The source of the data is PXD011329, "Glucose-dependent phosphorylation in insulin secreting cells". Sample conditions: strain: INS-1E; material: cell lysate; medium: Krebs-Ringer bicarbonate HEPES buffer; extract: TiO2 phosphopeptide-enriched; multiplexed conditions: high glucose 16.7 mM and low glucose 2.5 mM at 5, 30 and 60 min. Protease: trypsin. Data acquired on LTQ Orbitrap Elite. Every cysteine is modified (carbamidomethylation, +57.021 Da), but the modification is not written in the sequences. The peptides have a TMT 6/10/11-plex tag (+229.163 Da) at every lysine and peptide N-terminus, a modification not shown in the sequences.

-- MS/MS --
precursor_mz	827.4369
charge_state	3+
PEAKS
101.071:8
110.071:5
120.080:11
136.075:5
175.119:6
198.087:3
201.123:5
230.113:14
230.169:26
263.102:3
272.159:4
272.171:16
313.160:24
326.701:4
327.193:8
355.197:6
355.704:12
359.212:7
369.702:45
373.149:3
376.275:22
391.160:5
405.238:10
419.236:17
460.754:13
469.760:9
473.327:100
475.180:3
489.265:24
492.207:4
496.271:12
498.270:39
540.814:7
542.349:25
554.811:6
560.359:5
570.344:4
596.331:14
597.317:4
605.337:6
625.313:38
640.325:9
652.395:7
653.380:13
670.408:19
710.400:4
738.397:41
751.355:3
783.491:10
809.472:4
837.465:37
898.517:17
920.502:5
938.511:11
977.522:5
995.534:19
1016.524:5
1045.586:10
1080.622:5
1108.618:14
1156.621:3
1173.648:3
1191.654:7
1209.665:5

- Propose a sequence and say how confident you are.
  EHELVTGLTQFDLQS[+79.9663]PK (99%)

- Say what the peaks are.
  y2 = 473.327; b4++ = 369.702; b4 = 738.397; b7++ = 498.270; b3 = 625.313; b5 = 837.465; cleaved tag = 230.169; y3-H3PO4 = 542.349; b3++ = 313.160; b7-H2O++ = 489.265; y1 = 376.275; y4-H3PO4 = 670.408; b7 = 995.534; b5++ = 419.236; y6-H3PO4 = 898.517; b9-H2O++ = 596.331; b8 = 1108.618; int(TQ) = 230.113; b6-H2O++ = 460.754; b2 = 496.271; F immonium = 120.080; b6 = 938.511; y7-H3PO4 = 1045.586; y5-H3PO4 = 783.491; y3 = 640.325; b6++ = 469.760; Q immonium = 101.071; b1 = 359.212; b9-H2O = 1191.654; b9++ = 605.337; b8++ = 554.811; b6-H2O = 920.502; H immonium = 110.071; int(VT) = 201.123; int(QFD) = 391.160; b7-H2O = 977.522; b9 = 1209.665; a8 = 1080.622; int(TQFD) = 492.207; a4 = 710.400; a5 = 809.472; int(TGL) = 272.159; a3 = 597.317; y4-NH3 = 751.355; int(FD) = 263.102; y8-H3PO4 = 1173.648

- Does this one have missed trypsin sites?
  Count: 0.